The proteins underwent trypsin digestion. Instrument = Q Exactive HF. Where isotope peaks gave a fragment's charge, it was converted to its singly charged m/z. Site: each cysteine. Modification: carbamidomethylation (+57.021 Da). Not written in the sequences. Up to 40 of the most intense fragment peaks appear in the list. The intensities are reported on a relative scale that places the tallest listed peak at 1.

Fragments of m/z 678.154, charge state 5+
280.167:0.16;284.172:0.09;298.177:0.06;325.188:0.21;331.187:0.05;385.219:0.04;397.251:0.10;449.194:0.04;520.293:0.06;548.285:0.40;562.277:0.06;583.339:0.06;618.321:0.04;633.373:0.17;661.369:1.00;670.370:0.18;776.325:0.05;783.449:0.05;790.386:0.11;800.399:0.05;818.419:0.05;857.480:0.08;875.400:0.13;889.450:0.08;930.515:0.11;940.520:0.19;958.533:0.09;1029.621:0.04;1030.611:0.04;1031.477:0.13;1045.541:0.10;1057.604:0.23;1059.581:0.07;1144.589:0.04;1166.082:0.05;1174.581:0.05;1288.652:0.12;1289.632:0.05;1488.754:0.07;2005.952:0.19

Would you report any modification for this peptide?
No, none.

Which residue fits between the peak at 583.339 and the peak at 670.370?
Peak-to-peak difference 87.031; matches serine (S), residue mass 87.032.

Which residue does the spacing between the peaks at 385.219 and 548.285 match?
The gap comes to 163.066. The residue that fits is tyrosine (Y), residue mass 163.063.

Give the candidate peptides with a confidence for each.
RDIYLPVTVPINPDGTFSINEDFLSWIHK (prob. 0.99)

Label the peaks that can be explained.
280.167 is internal PVT-18, 284.172 is y2, 298.177 is internal PVT, 325.188 is internal PIN, 331.187 is b5(2+), 385.219 is b3, 397.251 is y3, 520.293 is b9-18(2+), 548.285 is b4, 583.339 is y4, 633.373 is a5, 661.369 is b5, 670.370 is y5, 783.449 is y6, 818.419 is y13(2+), 857.480 is b7, 930.515 is y7, 940.520 is b8-18, 958.533 is b8, 1045.541 is y8, 1057.604 is b9, 1174.581 is y9, 1288.652 is y10, 1488.754 is y12, 2005.952 is y17

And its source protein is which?
Vitellogenin 6 precursor (vtg6, A0A8M1NG90), residues 1341 to 1369.

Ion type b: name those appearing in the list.
b3, b4, b5, b7, b8 and b9.

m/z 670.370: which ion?
The signal at m/z 670.370 corresponds to y5, namely the last 5 residues (SWIHK), charge 1+.